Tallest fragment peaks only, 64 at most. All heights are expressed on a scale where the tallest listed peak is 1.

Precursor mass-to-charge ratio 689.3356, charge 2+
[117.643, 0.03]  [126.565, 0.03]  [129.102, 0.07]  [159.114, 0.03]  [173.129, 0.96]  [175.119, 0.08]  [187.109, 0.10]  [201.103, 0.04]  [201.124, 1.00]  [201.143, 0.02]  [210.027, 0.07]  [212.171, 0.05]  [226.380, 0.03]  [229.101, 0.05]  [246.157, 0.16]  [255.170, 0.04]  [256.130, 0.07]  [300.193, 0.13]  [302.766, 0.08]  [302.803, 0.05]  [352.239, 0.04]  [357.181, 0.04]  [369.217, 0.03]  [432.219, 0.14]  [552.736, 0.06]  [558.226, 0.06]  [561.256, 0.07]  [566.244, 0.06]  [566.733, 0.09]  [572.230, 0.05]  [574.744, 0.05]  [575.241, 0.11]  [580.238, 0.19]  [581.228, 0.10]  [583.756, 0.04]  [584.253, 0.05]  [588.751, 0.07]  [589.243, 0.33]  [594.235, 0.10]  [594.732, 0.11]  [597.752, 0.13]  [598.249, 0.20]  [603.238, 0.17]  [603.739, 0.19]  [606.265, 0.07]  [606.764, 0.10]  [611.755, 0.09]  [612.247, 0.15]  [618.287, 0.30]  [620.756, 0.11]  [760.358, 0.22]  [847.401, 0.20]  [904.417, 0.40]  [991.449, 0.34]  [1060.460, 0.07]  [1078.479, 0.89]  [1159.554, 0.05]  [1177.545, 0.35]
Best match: TVVSSGSAAGEGEAR [secure, 99%]
PTMs: none | Matched intensity: 61% | Bonds covered: 10 of 14 | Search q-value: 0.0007 | Taxon: Rattus norvegicus | Neutral mass: 1376.657 Da
Fragment matches: VS-CO internal = 159.114 | a2 = 173.129 | y1 = 175.119 | VS internal = 187.109 | b2 = 201.124 | y2 = 246.157 | b3 = 300.193 | b4-H2O = 369.217 | y4 = 432.219 | y6 = 618.287 | y8 = 760.358 | y9 = 847.401 | y10 = 904.417 | y11 = 991.449 | y12-H2O = 1060.460 | y12 = 1078.479 | y13 = 1177.545

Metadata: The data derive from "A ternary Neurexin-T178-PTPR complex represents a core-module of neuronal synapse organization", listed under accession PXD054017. Species in the dataset: Mus musculus and Rattus norvegicus. Proteolysis: trypsin. Fragmentation used: HCD.